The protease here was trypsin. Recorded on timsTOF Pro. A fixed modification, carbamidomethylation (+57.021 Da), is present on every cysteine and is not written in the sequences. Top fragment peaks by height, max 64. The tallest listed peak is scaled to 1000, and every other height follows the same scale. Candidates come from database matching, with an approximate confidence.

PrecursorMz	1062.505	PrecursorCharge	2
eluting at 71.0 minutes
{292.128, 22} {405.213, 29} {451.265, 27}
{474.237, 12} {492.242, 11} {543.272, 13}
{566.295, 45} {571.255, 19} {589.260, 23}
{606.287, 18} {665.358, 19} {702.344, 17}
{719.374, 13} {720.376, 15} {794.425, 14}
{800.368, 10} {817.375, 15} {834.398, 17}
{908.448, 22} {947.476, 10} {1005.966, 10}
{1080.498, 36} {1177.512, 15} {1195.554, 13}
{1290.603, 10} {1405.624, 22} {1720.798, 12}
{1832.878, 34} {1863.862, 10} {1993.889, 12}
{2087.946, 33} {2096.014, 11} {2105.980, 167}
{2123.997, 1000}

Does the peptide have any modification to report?
Yes, it bears ammonia loss on N9.

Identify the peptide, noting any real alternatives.
1. YQISNLDLN[Ammonia-loss]GDDQVDYLR 0.85

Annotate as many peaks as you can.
[(2123.997, "precursor+"), (566.295, "y4+"), (1080.498, "y9+"), (1832.878, "y16+"), (405.213, "b3+"), (451.265, "y3+"), (589.260, "y10++"), (1405.624, "y12+"), (292.128, "b2+"), (908.448, "y7+"), (665.358, "y5+"), (606.287, "b5+"), (702.344, "b6-NH3+"), (834.398, "b7+"), (817.375, "b7-NH3+"), (1177.512, "y10+"), (719.374, "b6+"), (474.237, "b4-H2O+"), (492.242, "b4+"), (947.476, "b8+"), (1290.603, "y11+")]